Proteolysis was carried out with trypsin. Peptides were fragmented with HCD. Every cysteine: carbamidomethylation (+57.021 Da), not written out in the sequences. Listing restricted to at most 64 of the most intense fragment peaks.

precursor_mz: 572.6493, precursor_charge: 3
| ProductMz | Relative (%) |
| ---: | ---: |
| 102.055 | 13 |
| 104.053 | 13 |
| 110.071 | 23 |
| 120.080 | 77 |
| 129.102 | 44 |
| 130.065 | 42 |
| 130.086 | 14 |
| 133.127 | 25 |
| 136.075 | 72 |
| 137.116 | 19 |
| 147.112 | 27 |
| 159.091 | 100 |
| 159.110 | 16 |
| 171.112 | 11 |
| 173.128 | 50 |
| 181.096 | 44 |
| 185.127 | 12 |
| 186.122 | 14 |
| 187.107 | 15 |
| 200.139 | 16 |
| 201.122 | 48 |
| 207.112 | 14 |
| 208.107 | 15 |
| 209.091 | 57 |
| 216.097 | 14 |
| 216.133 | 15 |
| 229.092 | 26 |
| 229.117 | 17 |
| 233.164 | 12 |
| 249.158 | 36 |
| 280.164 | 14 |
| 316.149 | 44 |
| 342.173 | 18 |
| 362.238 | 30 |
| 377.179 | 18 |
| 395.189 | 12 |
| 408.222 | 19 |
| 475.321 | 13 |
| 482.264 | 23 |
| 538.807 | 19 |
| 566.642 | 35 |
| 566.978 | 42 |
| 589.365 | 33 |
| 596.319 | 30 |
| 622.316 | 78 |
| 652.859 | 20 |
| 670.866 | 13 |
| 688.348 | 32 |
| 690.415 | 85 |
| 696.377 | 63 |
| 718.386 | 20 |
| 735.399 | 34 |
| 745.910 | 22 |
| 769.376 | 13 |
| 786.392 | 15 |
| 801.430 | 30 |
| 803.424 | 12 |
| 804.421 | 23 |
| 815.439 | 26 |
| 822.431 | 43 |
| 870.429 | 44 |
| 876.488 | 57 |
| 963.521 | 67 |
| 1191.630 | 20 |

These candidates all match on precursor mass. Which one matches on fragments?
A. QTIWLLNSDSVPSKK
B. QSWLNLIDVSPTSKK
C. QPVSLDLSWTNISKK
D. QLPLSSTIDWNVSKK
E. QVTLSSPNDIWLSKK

Answer: C
Matches among the b and y ions: 2 for A, 3 for B, 14 for C, 2 for D and 3 for E.

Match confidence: firm
Explained peaks:
- y1 +K, 147.112
- y3 +SK, 362.238
- y4 +I, 475.321
- y5 +N, 589.365
- y6 +T, 690.415
- y7 +W, 876.488
- y8 +S, 963.521
- y8^2, 482.264
- y9^2 +L, 538.807
- y10 +D, 1191.630
- y10^2, 596.319
- y11^2 +L, 652.859
- y12^2 +S, 696.377
- y13^2 +V, 745.910
- y1-H2O, 129.102
- y1-NH3, 130.086
- b2-H2O, 208.107
- b2-NH3, 209.091
- b4-NH3, 395.189
- b6-H2O, 622.316
- b7-H2O, 735.399
- b8-H2O, 822.431
- prec-H2O^3, 566.642
- VS-CO internal, 159.110
- SL-CO internal, 173.128
- VS internal, 187.107
- SL internal, 201.122
- TN internal, 216.097
- SK internal, 216.133
- LD internal, 229.117
- SLD internal, 316.149
- imm(W), 159.091
- prec-H2O^3 13C, 566.978